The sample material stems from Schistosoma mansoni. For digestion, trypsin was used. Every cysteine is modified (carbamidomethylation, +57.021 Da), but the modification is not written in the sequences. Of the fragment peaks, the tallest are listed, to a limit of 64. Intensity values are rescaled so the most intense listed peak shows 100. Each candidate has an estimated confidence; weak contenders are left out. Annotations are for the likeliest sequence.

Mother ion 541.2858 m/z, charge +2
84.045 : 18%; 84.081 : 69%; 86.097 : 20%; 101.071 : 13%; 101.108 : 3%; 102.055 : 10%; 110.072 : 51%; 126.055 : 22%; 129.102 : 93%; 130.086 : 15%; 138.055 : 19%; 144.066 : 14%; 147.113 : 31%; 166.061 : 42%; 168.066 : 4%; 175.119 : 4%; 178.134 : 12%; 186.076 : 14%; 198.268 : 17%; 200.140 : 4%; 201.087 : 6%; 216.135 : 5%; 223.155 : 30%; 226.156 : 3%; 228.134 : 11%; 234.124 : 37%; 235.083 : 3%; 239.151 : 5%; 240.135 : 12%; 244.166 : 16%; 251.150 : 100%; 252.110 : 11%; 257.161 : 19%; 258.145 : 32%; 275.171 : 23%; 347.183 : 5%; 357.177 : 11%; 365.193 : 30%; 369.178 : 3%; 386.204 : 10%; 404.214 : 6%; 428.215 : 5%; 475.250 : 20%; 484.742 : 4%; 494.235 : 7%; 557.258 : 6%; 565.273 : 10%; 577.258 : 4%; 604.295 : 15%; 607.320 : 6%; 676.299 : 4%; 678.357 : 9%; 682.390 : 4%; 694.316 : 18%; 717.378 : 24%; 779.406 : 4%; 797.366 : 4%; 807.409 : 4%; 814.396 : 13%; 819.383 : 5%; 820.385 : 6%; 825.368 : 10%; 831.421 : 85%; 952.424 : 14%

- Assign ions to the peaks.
  84.045 immonium E-H2O
84.081 immonium K-NH3
86.097 immonium L/I
101.071 immonium Q
101.108 immonium K
102.055 immonium E
110.072 immonium H
129.102 y1-H2O
130.086 y1-NH3
147.113 y1
200.140 internal-NL-CO
201.087 internal-EA
223.155 a2
228.134 internal-NL
251.150 b2
252.110 internal-HN
257.161 y2-H2O
258.145 y2-NH3
275.171 y2
347.183 b3-H2O
357.177 internal-NLE
365.193 b3
386.204 y3-H2O
404.214 y3
428.215 internal-NLEA
475.250 y4
484.742 y8++
494.235 internal-HNLE
604.295 y5
607.320 b5
678.357 b6
717.378 y6
814.396 y7-NH3
831.421 y7

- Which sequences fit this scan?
  LHNLEAEQK [99%]

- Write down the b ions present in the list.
  b2, b3, b5 and b6.